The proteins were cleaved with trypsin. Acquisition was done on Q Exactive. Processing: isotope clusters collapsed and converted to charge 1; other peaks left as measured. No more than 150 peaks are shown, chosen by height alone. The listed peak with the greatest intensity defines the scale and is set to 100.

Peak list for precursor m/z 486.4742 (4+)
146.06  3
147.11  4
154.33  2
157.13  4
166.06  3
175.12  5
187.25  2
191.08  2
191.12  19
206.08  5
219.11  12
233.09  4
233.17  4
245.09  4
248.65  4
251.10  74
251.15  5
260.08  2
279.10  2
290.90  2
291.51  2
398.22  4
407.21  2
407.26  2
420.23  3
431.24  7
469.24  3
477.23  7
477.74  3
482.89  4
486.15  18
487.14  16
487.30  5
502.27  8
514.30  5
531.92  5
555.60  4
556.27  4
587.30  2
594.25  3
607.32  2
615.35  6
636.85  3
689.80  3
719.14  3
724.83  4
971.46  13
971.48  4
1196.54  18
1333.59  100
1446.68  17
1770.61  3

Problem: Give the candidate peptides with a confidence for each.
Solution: DYAFIHFNERDDC(+57.02)LK 99%

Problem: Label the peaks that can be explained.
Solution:
ion	m/z
y1	147.11
int(AF-CO)	191.12
int(AF)	219.11
a2	251.10
int(IH)	251.15
b2	279.10
y3	420.23
y11^3	482.89
y12^3	531.92
y13^3	555.60
y9	1196.54
y10	1333.59
y11	1446.68

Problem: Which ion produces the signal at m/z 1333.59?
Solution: m/z 1333.59: y10, the last 10 residues (HFNERDDCLK), charge 1+.

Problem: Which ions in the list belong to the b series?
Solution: b2.